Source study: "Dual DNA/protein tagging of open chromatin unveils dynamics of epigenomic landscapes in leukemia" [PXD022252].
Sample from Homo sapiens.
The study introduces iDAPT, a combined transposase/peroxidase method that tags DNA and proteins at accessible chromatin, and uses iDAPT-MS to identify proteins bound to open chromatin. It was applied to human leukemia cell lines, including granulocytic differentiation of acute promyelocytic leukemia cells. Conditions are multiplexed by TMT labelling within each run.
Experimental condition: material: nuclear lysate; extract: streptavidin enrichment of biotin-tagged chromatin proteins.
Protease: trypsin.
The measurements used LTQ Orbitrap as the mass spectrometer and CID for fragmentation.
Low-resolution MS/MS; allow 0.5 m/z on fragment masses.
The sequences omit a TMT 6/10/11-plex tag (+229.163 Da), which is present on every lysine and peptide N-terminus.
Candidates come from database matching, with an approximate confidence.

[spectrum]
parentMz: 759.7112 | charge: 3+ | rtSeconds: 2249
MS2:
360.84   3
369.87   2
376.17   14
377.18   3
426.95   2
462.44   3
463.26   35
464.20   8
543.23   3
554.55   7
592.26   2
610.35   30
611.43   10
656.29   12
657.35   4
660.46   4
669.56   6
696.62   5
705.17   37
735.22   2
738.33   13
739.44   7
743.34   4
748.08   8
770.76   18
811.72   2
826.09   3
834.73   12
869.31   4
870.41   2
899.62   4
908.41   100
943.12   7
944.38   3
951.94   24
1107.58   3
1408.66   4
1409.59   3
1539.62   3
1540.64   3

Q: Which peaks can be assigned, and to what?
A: y4 2+ = 369.87, y1 = 376.17, y1 isotope = 377.18, y2 = 463.26, y2 isotope = 464.20, b3 = 543.23, y3-H2O = 592.26, y3 = 610.35, y3 isotope = 611.43, b4 = 656.29, b4 isotope = 657.35, b10-H2O 2+ = 660.46, b11 2+ = 705.17, y4 = 738.33, y4 isotope = 739.44, b5 = 743.34, b12 2+ = 770.76, b13 2+ = 834.73, y5 = 869.31, y5 isotope = 870.41, b14 2+ = 908.41, b7 = 944.38, b8 = 1107.58, b11 = 1408.66, b11 isotope = 1409.59, b12 = 1539.62, b12 isotope = 1540.64

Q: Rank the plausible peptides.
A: QGQISSNYDDAMQFSK
Certainty: 0.99
Not ruled out: none in contention

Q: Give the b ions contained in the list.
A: b3, b4, b5, b7, b8, b11, b12, b13 and b14.

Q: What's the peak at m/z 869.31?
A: m/z 869.31 corresponds to y5, i.e. the last 5 residues (MQFSK), charge 1+.

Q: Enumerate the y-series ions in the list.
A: y1, y2, y3, y4 and y5.